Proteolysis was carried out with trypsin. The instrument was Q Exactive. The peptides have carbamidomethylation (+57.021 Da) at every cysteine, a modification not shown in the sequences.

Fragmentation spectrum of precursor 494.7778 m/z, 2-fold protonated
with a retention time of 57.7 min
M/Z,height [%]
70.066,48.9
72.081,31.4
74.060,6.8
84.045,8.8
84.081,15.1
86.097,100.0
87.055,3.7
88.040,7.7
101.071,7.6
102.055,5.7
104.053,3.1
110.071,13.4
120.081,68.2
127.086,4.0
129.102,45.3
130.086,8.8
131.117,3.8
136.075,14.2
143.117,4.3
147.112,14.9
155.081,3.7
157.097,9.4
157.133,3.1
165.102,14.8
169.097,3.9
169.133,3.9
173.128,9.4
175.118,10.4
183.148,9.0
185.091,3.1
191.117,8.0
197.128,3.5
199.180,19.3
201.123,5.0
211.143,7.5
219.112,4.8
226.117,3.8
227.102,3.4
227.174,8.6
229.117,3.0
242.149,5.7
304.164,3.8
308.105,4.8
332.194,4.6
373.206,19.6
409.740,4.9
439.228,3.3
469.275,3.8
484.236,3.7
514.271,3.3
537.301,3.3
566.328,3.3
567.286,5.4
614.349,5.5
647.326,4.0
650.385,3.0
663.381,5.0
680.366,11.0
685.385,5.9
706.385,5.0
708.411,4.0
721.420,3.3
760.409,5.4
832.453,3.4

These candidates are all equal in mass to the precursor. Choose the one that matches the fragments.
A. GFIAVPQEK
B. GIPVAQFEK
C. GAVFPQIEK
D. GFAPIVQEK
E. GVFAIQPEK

E

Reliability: almost certain
Interpreted peaks:
70.066  P immonium
72.081  V immonium
84.045  E-H2O immonium
84.081  K-NH3 immonium
86.097  L/I immonium
101.071  Q immonium
102.055  E immonium
120.081  F immonium
129.102  a2
130.086  y1-NH3
147.112  y1
157.097  b2
191.117  FA-CO internal
219.112  FA internal
226.117  QP internal
227.102  PE internal
242.149  IQ internal
304.164  b3
332.194  FAI internal
373.206  y3
484.236  y4-NH3
614.349  y5
685.385  y6
832.453  y7
Likely interfering peptide: ARPVGGGLLPPPPGAK [z=3] - y5 469.275, y6 566.328, y7 663.381, b8 708.411